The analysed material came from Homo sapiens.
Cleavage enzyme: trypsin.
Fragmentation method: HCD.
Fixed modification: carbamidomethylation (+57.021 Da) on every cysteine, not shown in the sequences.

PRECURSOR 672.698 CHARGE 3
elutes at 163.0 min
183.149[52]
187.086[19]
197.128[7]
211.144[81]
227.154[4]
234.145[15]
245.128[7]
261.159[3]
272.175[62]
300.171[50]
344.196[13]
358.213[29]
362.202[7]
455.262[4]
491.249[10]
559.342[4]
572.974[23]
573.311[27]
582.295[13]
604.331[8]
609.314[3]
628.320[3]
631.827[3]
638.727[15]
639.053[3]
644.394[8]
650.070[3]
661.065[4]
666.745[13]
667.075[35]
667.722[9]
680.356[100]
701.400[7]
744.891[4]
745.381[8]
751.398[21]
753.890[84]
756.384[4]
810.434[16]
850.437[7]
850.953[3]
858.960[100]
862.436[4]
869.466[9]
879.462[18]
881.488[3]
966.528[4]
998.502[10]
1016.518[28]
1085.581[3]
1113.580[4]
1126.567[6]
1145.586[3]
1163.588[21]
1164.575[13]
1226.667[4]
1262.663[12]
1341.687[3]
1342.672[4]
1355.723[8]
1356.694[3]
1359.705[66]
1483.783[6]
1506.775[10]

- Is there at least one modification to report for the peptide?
  None to report.

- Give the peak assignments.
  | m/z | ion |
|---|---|
| 183.149 | internal PL-CO |
| 197.128 | internal PV |
| 211.144 | internal PL |
| 234.145 | y2 |
| 245.128 | internal FP |
| 261.159 | internal LF |
| 272.175 | a2 |
| 300.171 | b2 |
| 344.196 | y3-H2O |
| 358.213 | internal PLF |
| 362.202 | y3 |
| 455.262 | internal PLFP |
| 491.249 | y4 |
| 572.974 | y14^3 |
| 573.311 | y14^3 M+1 |
| 582.295 | y9^2 |
| 604.331 | y5 |
| 609.314 | internal PVFHQ |
| 631.827 | y10^2 |
| 680.356 | y11^2 |
| 701.400 | internal PLFPVF |
| 744.891 | y12-H2O^2 |
| 745.381 | y12-NH3^2 |
| 751.398 | y6 |
| 753.890 | y12^2 |
| 756.384 | internal PVFHQF |
| 810.434 | y13^2 |
| 858.960 | y14^2 |
| 862.436 | y7-NH3 |
| 879.462 | y7 |
| 998.502 | y8-H2O |
| 1016.518 | y8 |
| 1163.588 | y9 |
| 1262.663 | y10 |
| 1341.687 | y11-H2O |
| 1342.672 | y11-NH3 |
| 1359.705 | y11 |
| 1506.775 | y12 |

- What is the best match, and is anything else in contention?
  IWPLFPVFHQFLEQSK (99%)